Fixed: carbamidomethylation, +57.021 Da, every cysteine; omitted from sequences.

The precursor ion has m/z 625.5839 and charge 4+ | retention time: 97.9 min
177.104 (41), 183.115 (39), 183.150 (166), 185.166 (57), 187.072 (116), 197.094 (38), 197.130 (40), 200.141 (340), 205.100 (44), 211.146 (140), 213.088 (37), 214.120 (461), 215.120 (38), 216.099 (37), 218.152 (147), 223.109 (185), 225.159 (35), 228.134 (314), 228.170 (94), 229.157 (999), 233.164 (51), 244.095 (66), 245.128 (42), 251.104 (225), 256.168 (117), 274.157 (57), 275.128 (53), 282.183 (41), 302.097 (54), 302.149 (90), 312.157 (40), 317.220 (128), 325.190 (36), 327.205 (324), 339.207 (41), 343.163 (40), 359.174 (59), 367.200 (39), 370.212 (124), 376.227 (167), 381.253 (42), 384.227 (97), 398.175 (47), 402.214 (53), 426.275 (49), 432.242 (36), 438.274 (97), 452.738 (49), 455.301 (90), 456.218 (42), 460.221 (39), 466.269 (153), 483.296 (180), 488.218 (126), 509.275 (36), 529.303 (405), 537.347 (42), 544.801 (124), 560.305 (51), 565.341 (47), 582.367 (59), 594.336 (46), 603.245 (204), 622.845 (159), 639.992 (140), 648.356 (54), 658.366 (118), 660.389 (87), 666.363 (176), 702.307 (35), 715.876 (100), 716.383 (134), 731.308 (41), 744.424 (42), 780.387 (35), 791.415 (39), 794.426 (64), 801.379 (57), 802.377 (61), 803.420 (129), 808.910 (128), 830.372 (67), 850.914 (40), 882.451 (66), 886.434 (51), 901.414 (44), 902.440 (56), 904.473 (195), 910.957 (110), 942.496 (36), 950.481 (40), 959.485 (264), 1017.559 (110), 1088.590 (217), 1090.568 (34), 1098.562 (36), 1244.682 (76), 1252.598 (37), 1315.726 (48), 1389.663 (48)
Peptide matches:
1) GVVNIVPGFGEDAGVALTHHPDVAK - 99%
Modified residues: none | Precursor mass error: +5.9 ppm | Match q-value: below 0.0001 | Precursor neutral mass: 2498.306 Da | Order not shown by the fragments: G1-V3, G10-E11, P21-D22, A24-K25
Marked peaks:
m/z 218.152: y2
m/z 317.220: y3
m/z 529.303: y5
m/z 666.363: y6
m/z 803.420: y7
m/z 402.214: y7(2+)
m/z 904.473: y8
m/z 452.738: y8(2+)
m/z 1017.559: y9
m/z 509.275: y9(2+)
m/z 1088.590: y10
m/z 544.801: y10(2+)
m/z 594.336: y11(2+)
m/z 1244.682: y12
m/z 622.845: y12(2+)
m/z 1315.726: y13
m/z 658.366: y13(2+)
m/z 715.876: y14(2+)
m/z 808.910: y16(2+)
m/z 882.451: y17(2+)
m/z 910.957: y18(2+)
m/z 959.485: y19(2+)
m/z 639.992: y19(3+)
m/z 256.168: b3
m/z 370.212: b4
m/z 483.296: b5
m/z 582.367: b6
m/z 200.141: y2-18
m/z 648.356: y6-18
m/z 902.440: y18-17(2+)
m/z 950.481: y19-18(2+)
m/z 466.269: b5-17
m/z 565.341: b6-17
m/z 228.170: a3
m/z 455.301: a5
m/z 244.095: DAG internal
m/z 312.157: PDV internal
m/z 327.205: VNI internal
m/z 343.163: DAGV internal
m/z 359.174: PGFG internal
m/z 426.275: VVNI internal
m/z 488.218: PGFGE internal
m/z 603.245: PGFGED internal
m/z 716.383: y14(2+) isotope

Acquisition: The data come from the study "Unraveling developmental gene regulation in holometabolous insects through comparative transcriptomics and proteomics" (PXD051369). Species sampled: Bombyx mori. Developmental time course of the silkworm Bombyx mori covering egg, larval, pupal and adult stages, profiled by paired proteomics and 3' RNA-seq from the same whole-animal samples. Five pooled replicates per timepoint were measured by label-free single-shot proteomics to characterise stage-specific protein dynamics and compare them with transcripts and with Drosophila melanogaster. Experimental condition: material: whole animal; time: egg, freshly laid (white); stage: egg. Digested with trypsin. Instrument: Orbitrap Exploris 480, HCD.